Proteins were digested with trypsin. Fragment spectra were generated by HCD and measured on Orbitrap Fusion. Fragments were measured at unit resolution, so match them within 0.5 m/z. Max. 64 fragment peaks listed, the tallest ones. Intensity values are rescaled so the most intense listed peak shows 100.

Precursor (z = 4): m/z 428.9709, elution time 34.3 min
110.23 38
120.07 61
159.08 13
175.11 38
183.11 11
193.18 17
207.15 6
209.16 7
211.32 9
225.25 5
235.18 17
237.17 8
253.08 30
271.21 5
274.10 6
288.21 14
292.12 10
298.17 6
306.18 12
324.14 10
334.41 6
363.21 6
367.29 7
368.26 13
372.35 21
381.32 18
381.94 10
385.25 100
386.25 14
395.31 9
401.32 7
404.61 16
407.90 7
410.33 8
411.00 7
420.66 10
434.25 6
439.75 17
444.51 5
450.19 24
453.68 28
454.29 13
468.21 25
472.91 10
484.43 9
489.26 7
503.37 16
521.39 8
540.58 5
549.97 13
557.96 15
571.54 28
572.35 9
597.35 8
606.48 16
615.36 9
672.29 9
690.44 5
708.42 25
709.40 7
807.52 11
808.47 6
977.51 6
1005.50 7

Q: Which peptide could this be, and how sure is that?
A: HDAGSFGPHVHSVPIR
Confidence in the match: secure, 99%

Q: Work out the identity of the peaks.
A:
immonium H	110.23
immonium F	120.07
y1	175.11
y3 2+	193.18
a2	225.25
b2	253.08
y2-NH3	271.21
y2	288.21
b3-H2O	306.18
b3	324.14
b4-H2O	363.21
y3-H2O	367.29
y3-NH3	368.26
y3	385.25
y3 13C	386.25
b5-H2O	450.19
b9 2+	453.68
b5	468.21
y8 2+	472.91
y4	484.43
b10 2+	503.37
y9 2+	521.39
y10 2+	549.97
b12-H2O 2+	606.48
b12 2+ or b6	615.36
b7	672.29
y6-H2O	690.44
y6	708.42
y6 13C	709.40
y7	807.52
y7 13C	808.47
b10	1005.50

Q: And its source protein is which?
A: DNA ligase (ATP) (ligD, A0ABU5LUX2, Sphingomonas sanguinis), residues 591 to 606.